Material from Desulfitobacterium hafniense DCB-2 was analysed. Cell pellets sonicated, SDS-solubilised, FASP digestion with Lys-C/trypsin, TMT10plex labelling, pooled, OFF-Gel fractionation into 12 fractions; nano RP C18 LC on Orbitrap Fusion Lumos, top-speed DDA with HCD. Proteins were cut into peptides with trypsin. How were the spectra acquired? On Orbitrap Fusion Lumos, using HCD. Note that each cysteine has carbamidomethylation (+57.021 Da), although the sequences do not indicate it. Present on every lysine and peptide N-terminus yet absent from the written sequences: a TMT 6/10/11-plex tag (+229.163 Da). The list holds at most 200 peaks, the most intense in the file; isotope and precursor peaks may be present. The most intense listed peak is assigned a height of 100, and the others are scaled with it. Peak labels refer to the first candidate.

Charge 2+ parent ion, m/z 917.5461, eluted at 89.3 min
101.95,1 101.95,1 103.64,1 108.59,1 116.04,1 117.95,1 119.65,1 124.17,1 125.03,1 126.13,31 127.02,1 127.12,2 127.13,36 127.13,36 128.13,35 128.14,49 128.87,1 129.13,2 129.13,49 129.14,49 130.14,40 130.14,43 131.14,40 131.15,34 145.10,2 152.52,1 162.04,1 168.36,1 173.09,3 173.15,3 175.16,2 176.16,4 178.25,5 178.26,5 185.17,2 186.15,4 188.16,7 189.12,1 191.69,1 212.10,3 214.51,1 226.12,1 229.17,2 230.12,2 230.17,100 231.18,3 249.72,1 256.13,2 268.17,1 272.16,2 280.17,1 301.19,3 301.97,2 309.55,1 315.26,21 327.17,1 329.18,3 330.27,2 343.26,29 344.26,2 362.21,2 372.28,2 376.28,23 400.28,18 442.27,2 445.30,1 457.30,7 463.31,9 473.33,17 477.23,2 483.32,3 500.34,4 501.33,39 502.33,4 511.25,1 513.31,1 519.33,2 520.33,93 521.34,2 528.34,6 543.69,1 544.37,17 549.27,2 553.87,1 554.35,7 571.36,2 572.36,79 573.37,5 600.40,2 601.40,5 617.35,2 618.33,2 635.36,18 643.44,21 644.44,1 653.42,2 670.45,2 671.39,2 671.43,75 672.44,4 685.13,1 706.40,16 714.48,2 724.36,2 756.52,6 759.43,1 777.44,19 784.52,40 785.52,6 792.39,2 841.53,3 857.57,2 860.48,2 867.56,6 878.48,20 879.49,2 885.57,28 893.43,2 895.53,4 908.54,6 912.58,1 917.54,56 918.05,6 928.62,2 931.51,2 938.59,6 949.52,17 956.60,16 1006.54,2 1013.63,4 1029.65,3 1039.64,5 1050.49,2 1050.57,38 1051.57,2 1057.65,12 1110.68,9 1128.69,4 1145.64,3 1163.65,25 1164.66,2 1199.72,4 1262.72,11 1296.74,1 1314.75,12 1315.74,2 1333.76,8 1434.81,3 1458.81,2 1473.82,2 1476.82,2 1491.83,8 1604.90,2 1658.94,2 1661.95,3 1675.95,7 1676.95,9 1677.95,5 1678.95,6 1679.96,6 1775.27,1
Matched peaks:
y1	376.28
y2	463.31
y3	520.33
y4	635.36
y5	706.40
y6	777.44
y7	878.48
y8	949.52
y9	1050.57
y10	1163.65
y11	1262.72
y12	1333.76
y13	1434.81
y14	1491.83
b1	343.26
b2	400.28
b3	501.33
b4	572.36
b5	671.43
b6	784.52
b7	885.57
b8	956.60
b9	1057.65
b10	1128.69
b11	1199.72
b12	1314.75
b14	1458.81
y2-H2O	445.30
y4-H2O	617.35
y4-NH3	618.33
y6-H2O	759.43
y7-H2O	860.48
y8-H2O	931.51
y10-H2O	1145.64
y14-H2O	1473.82
b3-H2O	483.32
b4-H2O	554.35
b5-H2O	653.42
b7-H2O	867.56
b8-H2O	938.59
b9-H2O	1039.64
b10-H2O	1110.68
b12-H2O	1296.74
a1	315.26
a2	372.28
a3	473.33
a4	544.37
a5	643.44
a6	756.52
a7	857.57
a9	1029.65
precursor-H2O^2	908.54
precursor^2	917.54
int. TA-CO	145.10
int. TA	173.09
int. GTA-H2O	212.10
int. GTA	230.12
int. TAV	272.16
int. GTAV	329.18
whole tag	230.17
tag reporter	126.13
tag reporter	127.12
tag reporter	127.13
tag reporter	127.13
tag reporter	128.13
tag reporter	128.14
tag reporter	129.13
tag reporter	129.13
tag reporter	129.14
tag reporter	130.14
tag reporter	130.14
tag reporter	131.14
tag reporter	131.15
whole tag iso1	231.18
b1 iso1	344.26
b3 iso1	502.33
y3 iso1	521.34
b4 iso1	573.37
a5 iso1	644.44
b5 iso1	672.44
b6 iso1	785.52
y7 iso1	879.49
precursor^2 iso1	918.05
y9 iso1	1051.57
y10 iso1	1164.66
b12 iso1	1315.74
Proposed peptide: LGTAVITATAADGSK
Match confidence: 0.99
PTMs: only the fixed ones; Molecular formula: C74[13C]8H142N18[15N]2O26; Monoisotopic mass: 1833.0613 Da; Share of listed intensity explained: 89%; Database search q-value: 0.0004; Protein: Ig domain protein group 2 domain protein (Dhaf_4476, B8FWI0); Position in protein: 166-180; Taxon: Desulfitobacterium hafniense; Measured neutral mass: 1833.078 Da; Residues the ladder does not order: none